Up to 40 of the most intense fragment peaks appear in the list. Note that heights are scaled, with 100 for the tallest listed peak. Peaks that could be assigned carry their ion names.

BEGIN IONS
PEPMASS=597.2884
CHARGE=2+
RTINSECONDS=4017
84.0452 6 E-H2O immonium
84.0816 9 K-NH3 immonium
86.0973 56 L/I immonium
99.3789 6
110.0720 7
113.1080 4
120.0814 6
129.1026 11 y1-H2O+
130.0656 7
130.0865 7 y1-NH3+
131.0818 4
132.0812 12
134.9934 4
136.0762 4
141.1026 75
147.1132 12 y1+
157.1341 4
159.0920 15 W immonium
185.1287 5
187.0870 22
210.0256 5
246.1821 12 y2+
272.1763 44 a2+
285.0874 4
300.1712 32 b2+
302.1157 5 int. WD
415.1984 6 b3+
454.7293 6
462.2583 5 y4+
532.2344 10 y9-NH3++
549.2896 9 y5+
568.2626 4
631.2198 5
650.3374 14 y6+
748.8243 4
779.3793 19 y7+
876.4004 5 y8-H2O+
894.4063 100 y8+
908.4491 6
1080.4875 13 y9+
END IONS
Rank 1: LWDQ[+0.9840]TSSEVK (secure, 99%)
Molecular formula: C52H80N12O20; Precursor mass error: +0.9 ppm; Intensity explained: 67%; Bonds covered: 8 of 9; Protein match: Retinol dehydrogenase 7 (Rdh7, O88451); Position in protein: 225-234; Protein's organism: Mus musculus; Observed mass: 1192.562 Da; Residues whose order the peaks leave open: S7-E8

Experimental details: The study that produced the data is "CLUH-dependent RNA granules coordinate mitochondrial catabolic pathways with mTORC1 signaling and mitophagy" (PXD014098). The sample originates from Mus musculus. Sample conditions: material: primary hepatocytes; genotype: liver-specific Cluh knockout. Proteolysis: trypsin. MS instrument: Q Exactive | fragmentation: HCD.